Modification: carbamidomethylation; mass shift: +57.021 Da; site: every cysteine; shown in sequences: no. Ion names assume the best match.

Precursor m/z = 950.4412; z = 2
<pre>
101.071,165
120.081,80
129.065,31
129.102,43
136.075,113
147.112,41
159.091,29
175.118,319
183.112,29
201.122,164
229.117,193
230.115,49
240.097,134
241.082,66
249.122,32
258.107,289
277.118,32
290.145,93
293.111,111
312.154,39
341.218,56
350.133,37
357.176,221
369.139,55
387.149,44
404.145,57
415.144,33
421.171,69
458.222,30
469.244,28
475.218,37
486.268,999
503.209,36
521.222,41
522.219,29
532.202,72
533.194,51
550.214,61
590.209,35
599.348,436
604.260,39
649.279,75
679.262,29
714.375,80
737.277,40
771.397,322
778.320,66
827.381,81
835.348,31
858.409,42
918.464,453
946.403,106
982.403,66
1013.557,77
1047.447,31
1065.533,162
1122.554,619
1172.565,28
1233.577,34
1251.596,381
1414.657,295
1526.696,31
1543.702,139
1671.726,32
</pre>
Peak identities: 175.118: y1; 290.145: y2; 486.268: y4; 599.348: y5; 714.375: y6; 771.397: y7; 918.464: y8; 1065.533: y9; 1122.554: y10; 1251.596: y11; 1414.657: y12; 1543.702: y13; 229.117: b2; 357.176: b3; 649.279: b5; 778.320: b6; 835.348: b7; 982.403: b8; 1233.577: y11-18; 827.381: y14-18(2+); 201.122: a2; 230.115: int. EQ-28; 240.097: int. EQ-18; 258.107: int. EQ; 293.111: int. EY; 312.154: int. PVD; 350.133: int. YEG; 369.139: int. EQE-18; 387.149: int. EQE; 421.171: int. QEY; 550.214: int. EQEY; 101.071: imm(Q); 120.081: imm(F); 136.075: imm(Y)
Ranked matches:
1) VEQEYEGFFGDIPVDR - 99%
PTMs: none | Precursor error: -0.4 ppm | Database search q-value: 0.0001 | Observed mass: 1898.868 Da | Order taken from the database: V1-E2, P13-V14

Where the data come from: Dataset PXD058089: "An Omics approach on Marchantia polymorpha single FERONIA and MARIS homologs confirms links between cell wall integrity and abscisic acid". The specimen is from Marchantia polymorpha. Experimental condition: run type: fraction series; material: thallus with rhizoids; pooled conditions: Tak-1, Tak-2, Mpfer-1, Mpmri-1; extract: strong cation exchange fractionation; fraction: SCX fraction 6. Digestion: trypsin. The measurements used Q Exactive Plus as the mass spectrometer and HCD for fragmentation.